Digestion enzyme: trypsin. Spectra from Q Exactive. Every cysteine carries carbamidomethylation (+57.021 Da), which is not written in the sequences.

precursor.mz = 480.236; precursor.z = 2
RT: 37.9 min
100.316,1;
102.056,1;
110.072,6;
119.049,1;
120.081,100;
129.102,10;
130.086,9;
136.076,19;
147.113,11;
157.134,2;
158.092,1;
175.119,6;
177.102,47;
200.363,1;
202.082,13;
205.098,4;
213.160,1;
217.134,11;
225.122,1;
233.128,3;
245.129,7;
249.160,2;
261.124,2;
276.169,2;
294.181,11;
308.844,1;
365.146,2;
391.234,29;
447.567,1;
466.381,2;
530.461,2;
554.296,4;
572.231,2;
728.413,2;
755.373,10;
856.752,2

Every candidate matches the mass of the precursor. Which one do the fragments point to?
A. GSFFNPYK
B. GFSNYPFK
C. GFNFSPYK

(B)

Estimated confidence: 0.99
Annotated peaks:
147.113	y1
294.181	y2
391.234	y3
554.296	y4
755.373	y6
205.098	b2
129.102	y1-H2O
130.086	y1-NH3
276.169	y2-H2O
177.102	a2
202.082	int SN
217.134	int PF-CO
233.128	int YP-CO
245.129	int PF
261.124	int YP
365.146	int SNY
120.081	Imm-F
136.076	Imm-Y